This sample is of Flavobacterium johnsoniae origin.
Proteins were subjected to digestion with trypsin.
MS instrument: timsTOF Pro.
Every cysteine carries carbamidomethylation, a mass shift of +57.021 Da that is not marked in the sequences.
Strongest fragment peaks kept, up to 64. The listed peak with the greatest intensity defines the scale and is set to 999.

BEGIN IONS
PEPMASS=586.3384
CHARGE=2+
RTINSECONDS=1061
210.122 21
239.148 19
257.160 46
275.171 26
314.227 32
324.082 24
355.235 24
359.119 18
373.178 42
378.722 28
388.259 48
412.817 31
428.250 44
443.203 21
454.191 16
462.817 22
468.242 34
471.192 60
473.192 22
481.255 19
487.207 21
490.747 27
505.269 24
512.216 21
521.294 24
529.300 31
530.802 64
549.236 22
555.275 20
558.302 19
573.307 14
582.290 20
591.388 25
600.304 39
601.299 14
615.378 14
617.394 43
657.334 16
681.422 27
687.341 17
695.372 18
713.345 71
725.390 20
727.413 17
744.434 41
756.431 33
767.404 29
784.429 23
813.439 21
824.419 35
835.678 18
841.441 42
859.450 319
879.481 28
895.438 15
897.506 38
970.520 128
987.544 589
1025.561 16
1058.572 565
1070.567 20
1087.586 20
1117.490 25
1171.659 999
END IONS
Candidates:
1) IAKDENLLQK (high, 99%)
Mods: none
Chemical formula: C51H90N14O17
Monoisotopic mass: 1170.6608 Da
Bond coverage: 8 of 9
From protein: Alpha-2-macroglobulin family protein (SAMN05444388_103406, A0A1M5LCA2)
Position in protein: 303-312
Taxon: Flavobacterium johnsoniae
Measured neutral mass: 1170.662 Da
Fragment annotation:
- y2-H2O, 257.160
- y2, 275.171
- internal LLQ, 355.235
- internal DEN, 359.119
- y3, 388.259
- b4, 428.250
- y5, 615.378
- y6-NH3, 727.413
- y6, 744.434
- b7-NH3, 767.404
- b7, 784.429
- y7-H2O, 841.441
- y7, 859.450
- b8-H2O, 879.481
- b8, 897.506
- y8-NH3, 970.520
- y8, 987.544
- b9, 1025.561
- y9, 1058.572
- precursor, 1171.659